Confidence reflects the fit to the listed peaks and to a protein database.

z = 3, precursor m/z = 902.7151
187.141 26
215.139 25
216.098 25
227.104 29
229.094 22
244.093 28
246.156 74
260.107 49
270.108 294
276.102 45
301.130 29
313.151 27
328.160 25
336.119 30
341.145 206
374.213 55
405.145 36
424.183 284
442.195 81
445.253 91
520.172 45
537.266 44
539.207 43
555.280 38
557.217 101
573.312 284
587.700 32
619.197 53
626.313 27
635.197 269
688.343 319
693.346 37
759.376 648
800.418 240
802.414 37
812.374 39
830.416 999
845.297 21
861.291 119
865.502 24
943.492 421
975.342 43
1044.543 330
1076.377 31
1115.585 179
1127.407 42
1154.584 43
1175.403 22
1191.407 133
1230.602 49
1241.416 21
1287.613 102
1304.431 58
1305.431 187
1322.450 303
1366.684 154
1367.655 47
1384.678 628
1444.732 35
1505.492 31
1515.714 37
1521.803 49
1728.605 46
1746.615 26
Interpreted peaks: 246.156 y2 +AR | 374.213 y3 +Q | 445.253 y4 +A | 573.312 y5 +Q | 688.343 y6 +D | 759.376 y7 +A | 830.416 y8 +A | 943.492 y9 +L | 1044.543 y10 +T | 1115.585 y11 +A | 1230.602 y12 +D | 1287.613 y13 +G | 1384.678 y14 +P | 1515.714 y15 +M | 276.102 b2 +M[Oxidation]Q | 405.145 b3 +E | 520.172 b4 +D | 635.197 b5 +D | 861.291 b7 +PE | 975.342 b8 +N | 1076.377 b9 +T | 1191.407 b10 +D | 1322.450 b11 +M | 1366.684 y14-H2O | 1367.655 y14-NH3 | 341.145 b3-CH4SO | 1127.407 b10-CH4SO | 1304.431 b11-H2O | 1305.431 b11-NH3 | 1746.615 b16-NH3 | 215.139 int TL | 216.098 int NT | 227.104 int PE | 244.093 int EN | 270.108 int PGD | 328.160 int QAQ | 442.195 int PENT | 555.280 int PGDATL | 557.217 int PENTD
Top candidate: M[Oxidation]QEDDPENTDMPGDATLAADQAQAR (very high)
Monoisotopic mass: 2705.1181 Da | Precursor mass error: +2.0 ppm | Explained intensity: 83% | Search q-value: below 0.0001 | Source protein: calcium/calmodulin-dependent protein kinase (SMACR_04619, A0A8S9A796) | Organism: Sordaria macrospora | Precursor neutral mass: 2705.123 Da | Order not shown by the fragments: M1-Q2, P6-E7, A24-R25

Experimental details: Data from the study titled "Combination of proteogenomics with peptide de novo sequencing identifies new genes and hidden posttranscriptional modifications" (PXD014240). Sample: Sordaria macrospora. Recorded for this sample: strain: R19027 (wild type); genotype: wild type; genome: PRJNA391581; material: mycelium; time: 7 days; medium: BMM liquid medium; method: trypsin digestion, pH 8. Proteins were proteolysed with trypsin.